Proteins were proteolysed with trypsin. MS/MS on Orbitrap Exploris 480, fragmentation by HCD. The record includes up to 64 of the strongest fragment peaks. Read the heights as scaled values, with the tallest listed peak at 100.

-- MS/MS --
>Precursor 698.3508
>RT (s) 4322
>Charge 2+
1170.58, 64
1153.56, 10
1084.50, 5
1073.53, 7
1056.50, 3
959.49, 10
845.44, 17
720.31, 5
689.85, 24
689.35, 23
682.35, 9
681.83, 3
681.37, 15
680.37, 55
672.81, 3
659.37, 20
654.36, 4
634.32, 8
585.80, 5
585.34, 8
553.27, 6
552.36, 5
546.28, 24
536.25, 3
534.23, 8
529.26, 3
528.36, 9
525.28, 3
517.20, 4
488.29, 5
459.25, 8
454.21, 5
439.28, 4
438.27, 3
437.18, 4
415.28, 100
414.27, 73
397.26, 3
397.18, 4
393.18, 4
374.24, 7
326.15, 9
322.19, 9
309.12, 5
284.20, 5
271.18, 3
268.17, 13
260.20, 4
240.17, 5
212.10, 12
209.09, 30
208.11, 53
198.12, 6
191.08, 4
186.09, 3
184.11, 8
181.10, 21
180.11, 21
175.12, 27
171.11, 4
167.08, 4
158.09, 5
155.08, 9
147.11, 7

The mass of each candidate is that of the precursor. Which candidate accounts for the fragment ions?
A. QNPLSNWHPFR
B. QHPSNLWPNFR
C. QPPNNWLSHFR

QPPNNWLSHFR, option C. Number of matched b and y ions: 3 for A, 3 for B and 11 for C.

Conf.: 99%
Annotated peaks: y1-NH3 (158.09), y1 (175.12), internal PN-CO (184.11), a2 (198.12), b2-H2O (208.11), b2-NH3 (209.09), internal PN (212.10), y2 (322.19), internal PNN (326.15), y3 (459.25), y4-NH3 (529.26), b5-NH3 (534.23), y4 (546.28), y9++ (585.80), y10++ (634.32), y5 (659.37), precursor-H2O++ (689.35), precursor-H2O++ M+1 (689.85), b6-NH3 (720.31), y6 (845.44), y7 (959.49), b9-H2O (1056.50), y8 (1073.53), y9-NH3 (1153.56), y9 (1170.58)